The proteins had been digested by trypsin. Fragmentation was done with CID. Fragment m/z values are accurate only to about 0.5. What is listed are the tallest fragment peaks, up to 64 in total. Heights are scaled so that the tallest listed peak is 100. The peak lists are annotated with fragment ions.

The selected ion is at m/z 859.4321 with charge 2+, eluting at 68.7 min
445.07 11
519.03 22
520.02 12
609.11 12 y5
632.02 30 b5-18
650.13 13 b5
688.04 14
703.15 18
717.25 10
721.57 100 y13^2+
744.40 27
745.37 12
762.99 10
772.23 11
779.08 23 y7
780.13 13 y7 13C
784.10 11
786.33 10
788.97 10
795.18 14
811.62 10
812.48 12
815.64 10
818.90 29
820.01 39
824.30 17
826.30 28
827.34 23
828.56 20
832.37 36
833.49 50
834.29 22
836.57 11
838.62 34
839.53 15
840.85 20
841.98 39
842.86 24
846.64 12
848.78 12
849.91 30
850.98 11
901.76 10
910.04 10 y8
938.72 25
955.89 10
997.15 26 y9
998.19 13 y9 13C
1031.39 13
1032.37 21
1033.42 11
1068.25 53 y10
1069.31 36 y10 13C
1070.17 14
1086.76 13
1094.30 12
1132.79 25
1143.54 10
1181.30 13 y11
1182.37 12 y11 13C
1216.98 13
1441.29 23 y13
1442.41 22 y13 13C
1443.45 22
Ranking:
  EM[Oxidation]PYIASMGIYVISK (99%)
Modifications: oxidation on M2
Formula: C78H124N16O23S2
Backbone bonds with an ion: 7 of 14
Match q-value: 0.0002
Measured neutral mass: 1716.850 Da
Order not shown by the fragments: E1-M2, P3-Y4, G9-I10, Y11-K15